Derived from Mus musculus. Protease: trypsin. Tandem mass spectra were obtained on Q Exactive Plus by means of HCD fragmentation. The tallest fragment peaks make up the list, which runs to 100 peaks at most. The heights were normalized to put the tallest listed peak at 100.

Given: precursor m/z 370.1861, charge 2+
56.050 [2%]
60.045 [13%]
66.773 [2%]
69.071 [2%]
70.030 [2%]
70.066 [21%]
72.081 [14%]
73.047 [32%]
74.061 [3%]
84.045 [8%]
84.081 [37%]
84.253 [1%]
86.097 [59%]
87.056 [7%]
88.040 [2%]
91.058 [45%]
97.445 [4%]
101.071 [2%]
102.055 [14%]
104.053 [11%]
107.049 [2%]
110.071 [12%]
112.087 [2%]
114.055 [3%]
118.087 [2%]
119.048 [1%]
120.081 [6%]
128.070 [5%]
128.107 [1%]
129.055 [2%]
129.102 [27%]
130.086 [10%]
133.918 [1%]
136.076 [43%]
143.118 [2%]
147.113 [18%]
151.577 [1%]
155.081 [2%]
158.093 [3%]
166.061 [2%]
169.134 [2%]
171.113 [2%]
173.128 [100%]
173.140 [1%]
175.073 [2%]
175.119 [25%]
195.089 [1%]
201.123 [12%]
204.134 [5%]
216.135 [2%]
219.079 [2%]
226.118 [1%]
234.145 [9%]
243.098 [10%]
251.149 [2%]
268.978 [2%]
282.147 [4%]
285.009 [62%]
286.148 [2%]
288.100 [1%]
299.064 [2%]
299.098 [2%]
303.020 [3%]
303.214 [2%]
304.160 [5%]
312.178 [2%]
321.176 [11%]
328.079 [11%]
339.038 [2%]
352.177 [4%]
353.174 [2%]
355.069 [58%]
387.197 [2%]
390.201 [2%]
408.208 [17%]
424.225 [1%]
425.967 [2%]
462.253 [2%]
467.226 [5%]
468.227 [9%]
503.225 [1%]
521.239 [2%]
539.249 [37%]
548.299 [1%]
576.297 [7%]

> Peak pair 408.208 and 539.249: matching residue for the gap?
The match is methionine (M): gap 131.041, residue mass 131.040.

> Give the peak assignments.
60.05 → a1
84.08 → imm. K-NH3
86.10 → imm. L/I
104.05 → imm. M
129.10 → y1-H2O
130.09 → y1-NH3
147.11 → y1
173.13 → a2
201.12 → b2
216.14 → y2-H2O
234.15 → y2
321.18 → y3
390.20 → y4-H2O
408.21 → y4
521.24 → y5-H2O
539.25 → y5

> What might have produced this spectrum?
SLMSSSK [near certain, 99%]

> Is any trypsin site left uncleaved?
The peptide contains none.

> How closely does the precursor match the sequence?
Computed m/z 370.1864, giving -0.7 ppm error.

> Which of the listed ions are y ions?
y1, y2, y3, y4 and y5.

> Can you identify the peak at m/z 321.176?
You are looking at y3 at m/z 321.176, which corresponds to the last 3 residues (SSK), charge 1+.